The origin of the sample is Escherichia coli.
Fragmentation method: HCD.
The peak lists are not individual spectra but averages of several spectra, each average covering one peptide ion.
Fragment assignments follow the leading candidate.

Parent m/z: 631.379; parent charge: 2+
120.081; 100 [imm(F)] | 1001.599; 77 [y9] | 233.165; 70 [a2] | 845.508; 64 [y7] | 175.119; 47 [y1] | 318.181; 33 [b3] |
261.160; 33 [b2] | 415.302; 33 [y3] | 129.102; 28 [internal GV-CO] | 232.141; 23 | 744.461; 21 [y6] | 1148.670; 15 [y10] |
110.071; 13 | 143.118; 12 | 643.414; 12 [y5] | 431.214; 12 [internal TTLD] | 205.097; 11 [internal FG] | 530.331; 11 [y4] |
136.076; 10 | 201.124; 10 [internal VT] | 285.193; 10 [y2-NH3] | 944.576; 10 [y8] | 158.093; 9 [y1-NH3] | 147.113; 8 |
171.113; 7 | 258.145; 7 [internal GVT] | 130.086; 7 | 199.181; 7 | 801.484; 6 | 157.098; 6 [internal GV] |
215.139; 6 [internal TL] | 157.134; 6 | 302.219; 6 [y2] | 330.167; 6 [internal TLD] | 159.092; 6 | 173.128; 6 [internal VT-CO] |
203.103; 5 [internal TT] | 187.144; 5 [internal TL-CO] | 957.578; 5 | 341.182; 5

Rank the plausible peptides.
- LFGVTTLDII(me)R [near certain]

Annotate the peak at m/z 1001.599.
Peak at m/z 1001.599, assigned y9: the last 9 residues (GVTTLDIIR), charge 1+.